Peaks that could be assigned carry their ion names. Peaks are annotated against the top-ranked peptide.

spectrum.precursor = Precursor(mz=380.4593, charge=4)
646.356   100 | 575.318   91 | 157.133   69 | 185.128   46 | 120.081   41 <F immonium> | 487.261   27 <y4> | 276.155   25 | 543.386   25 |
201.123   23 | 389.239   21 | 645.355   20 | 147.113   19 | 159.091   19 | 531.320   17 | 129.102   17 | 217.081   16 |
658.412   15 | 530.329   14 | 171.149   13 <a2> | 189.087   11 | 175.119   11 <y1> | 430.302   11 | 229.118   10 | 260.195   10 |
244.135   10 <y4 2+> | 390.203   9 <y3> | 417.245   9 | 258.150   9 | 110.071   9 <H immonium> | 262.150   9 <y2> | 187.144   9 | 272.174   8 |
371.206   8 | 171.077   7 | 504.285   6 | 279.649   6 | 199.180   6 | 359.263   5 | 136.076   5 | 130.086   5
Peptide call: VVDIHLHAFPQSR (strong, 90%)
Modifications: none
Theoretical neutral mass: 1517.8103 Da
Precursor mass error: -1.4 ppm
Share of listed intensity explained: 16%
Backbone bonds with an ion: 4 of 12
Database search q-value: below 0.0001
Order not shown by the fragments: V1-F9

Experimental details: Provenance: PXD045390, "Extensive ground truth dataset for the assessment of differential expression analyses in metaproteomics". The protein sample was treated with trypsin for digestion. The instrument in this experiment was Orbitrap Exploris 480; ions were fragmented by HCD.